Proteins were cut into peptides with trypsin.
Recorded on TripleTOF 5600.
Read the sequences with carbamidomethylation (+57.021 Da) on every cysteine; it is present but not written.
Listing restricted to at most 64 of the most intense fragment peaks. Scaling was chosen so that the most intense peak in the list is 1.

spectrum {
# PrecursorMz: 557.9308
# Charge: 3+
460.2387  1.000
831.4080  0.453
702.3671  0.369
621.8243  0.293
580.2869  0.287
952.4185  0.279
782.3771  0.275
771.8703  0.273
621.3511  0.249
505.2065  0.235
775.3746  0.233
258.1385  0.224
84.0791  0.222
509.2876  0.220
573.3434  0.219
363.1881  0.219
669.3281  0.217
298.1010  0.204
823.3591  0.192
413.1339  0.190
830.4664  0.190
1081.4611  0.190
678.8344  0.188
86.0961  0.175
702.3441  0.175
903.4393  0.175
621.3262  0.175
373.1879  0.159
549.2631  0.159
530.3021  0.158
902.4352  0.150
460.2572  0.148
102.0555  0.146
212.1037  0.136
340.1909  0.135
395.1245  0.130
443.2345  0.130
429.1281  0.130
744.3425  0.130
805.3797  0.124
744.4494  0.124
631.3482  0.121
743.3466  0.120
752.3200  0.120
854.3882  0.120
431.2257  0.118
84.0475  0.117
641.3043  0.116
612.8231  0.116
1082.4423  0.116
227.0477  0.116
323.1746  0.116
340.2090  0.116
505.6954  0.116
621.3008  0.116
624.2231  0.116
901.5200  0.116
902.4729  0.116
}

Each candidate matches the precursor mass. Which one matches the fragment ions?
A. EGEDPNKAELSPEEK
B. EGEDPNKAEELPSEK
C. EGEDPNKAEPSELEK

(B)
For the b and y ions, the match counts are 7 for A, 9 for B and 7 for C.

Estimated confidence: high, 99%
Ions assigned: 86.10 L/I immonium | 102.06 a1 | 212.10 internal PN | 298.10 b3-H2O | 363.19 y3 | 413.13 b4-H2O | 460.24 y4 | 621.33 y11(2+) | 624.22 b6-H2O | 678.83 y12(2+) | 702.37 y6 | 743.35 y13(2+) | 752.32 b7-H2O | 771.87 y14(2+) | 823.36 b8-H2O | 831.41 y7 | 902.44 y8 | 952.42 b9-H2O | 1081.46 b10-H2O | 1082.44 b10-NH3